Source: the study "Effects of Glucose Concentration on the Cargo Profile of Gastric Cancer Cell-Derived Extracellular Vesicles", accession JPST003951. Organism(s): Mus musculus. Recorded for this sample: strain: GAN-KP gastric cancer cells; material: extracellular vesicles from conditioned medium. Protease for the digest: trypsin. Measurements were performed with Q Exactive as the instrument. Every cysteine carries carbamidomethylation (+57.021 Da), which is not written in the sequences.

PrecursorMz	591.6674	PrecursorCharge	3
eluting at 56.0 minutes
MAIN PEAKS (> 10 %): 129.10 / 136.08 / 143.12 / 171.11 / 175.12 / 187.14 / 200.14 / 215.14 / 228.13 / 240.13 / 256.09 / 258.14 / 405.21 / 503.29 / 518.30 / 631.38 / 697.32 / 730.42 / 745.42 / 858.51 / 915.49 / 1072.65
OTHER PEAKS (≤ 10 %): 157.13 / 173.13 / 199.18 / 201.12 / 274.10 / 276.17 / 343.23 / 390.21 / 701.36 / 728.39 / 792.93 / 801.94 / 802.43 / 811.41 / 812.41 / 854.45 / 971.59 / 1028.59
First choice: GLGTDEKTLINILTER [99%]
Mods: none
Calculated monoisotopic mass: 1771.9680 Da
Mass error: +7.0 ppm
Matched intensity: 75%
Source protein: Annexin A3 (Anxa3, O35639)
Neutral mass: 1771.980 Da
Order not shown by the fragments: G1-L2, T4-K7, T14-E15
Fragment ions: 175.12 -> y_1 +R, 405.21 -> y_3 +TE, 518.30 -> y_4 +L, 631.38 -> y_5 +I, 745.42 -> y_6 +N, 858.51 -> y_7 +I, 971.59 -> y_8 +L, 1072.65 -> y_9 +T, 801.94 -> y_14 2+, 171.11 -> b_2 +GL, 228.13 -> b_3 +G, 915.49 -> b_9, 728.39 -> y_6-NH3, 792.93 -> y_14-H2O 2+, 143.12 -> a_2, 200.14 -> a_3, 187.14 -> internal-TL-CO, 215.14 -> internal-TL, 240.13 -> internal-EK-H2O, 256.09 -> internal-GTD-H2O, 258.14 -> internal-EK, 274.10 -> internal-GTD, 343.23 -> internal-KTL